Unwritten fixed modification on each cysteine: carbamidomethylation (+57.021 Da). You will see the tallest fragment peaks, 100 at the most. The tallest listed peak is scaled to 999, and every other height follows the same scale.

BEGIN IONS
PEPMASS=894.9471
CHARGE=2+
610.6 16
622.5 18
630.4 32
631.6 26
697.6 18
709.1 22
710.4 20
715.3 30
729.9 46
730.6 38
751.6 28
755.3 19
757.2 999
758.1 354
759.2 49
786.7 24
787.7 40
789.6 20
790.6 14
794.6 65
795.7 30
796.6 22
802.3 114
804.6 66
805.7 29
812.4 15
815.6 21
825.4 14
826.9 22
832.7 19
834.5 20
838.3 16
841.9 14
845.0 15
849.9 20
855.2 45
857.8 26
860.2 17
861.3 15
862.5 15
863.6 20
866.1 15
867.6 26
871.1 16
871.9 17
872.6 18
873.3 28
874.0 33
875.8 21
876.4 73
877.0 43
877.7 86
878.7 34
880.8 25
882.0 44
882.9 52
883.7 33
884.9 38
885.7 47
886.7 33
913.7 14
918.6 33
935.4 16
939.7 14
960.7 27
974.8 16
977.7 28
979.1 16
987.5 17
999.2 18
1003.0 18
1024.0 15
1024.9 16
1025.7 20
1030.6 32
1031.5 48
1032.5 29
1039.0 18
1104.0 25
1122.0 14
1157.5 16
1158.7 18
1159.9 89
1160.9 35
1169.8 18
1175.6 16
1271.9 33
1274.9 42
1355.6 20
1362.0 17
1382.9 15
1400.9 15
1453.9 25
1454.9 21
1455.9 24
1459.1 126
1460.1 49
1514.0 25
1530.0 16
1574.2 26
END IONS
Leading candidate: SKDPSDGSEAALLEELK
ID confidence: almost certain, 99%
Molecular formula: C75H125N19O31
Theoretical neutral mass: 1787.8789 Da
Error: +0.4 ppm
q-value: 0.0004
Fragment annotation:
mz,ion
815.6,y7
1159.9,y11
1274.9,y12
1459.1,y14
630.4,b6
1271.9,b13
1160.9,y11 isotope
1460.1,y14 isotope

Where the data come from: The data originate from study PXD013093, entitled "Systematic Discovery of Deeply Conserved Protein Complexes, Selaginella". This sample is of Selaginella moellendorffii origin. Experimental condition: run type: fraction series; material: green tissue; extract: native protein extract, size exclusion chromatography; fraction: SEC fraction 30. Enzyme: trypsin. The instrument was Orbitrap Fusion Lumos. Fragment masses are of low resolution, good to about 0.5 m/z.